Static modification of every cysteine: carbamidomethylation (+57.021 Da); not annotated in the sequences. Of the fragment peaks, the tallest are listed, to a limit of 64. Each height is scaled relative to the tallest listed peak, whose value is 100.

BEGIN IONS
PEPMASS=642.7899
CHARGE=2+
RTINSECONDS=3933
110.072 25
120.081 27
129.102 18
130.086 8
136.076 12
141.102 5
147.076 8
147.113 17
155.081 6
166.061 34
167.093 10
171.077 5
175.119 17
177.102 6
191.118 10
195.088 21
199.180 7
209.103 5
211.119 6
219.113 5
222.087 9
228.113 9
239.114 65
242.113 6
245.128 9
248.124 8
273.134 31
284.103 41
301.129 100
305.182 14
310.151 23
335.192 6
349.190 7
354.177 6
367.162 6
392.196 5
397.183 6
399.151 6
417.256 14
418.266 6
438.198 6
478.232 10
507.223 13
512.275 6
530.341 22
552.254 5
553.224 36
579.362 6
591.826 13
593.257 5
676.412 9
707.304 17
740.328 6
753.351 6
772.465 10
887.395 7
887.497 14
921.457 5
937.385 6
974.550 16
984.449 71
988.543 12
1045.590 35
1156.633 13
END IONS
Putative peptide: YHPFFDEAMK
Confidence: secure
Theoretical neutral mass: 1283.5645 Da | Backbone bonds with an ion: 7 of 9 | Protein match: Mitochondrial hypoxia responsive domain protein (A0A0F7SUU4) | Residues: 23-32 | Protein's organism: Phaffia rhodozyma | Precursor neutral mass: 1283.565 Da | Order not fixed by the main ion series: Y1-H2, A8-M9
Labelled peaks: imm(H) at 110.072; imm(F) at 120.081; y1-H2O at 129.102; y1-NH3 at 130.086; imm(Y) at 136.076; y1 at 147.113; a2 at 273.134; b2 at 301.129; y3 at 349.190; PFF internal at 392.196; y4 at 478.232; PFFD internal at 507.223; y9-H2O²⁺ at 552.254; y5 at 593.257; PFFDEA internal at 707.304; y6 at 740.328; y7 at 887.395; y8 at 984.449

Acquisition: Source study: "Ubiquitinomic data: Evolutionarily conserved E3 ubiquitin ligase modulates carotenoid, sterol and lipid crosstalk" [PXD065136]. The sample is from Phaffia rhodozyma. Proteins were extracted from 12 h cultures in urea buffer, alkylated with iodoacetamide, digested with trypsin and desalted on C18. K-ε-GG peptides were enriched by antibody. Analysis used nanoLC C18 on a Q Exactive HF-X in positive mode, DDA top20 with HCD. Protease used: trypsin. The spectra come from Q Exactive HF-X, and fragmentation was by HCD.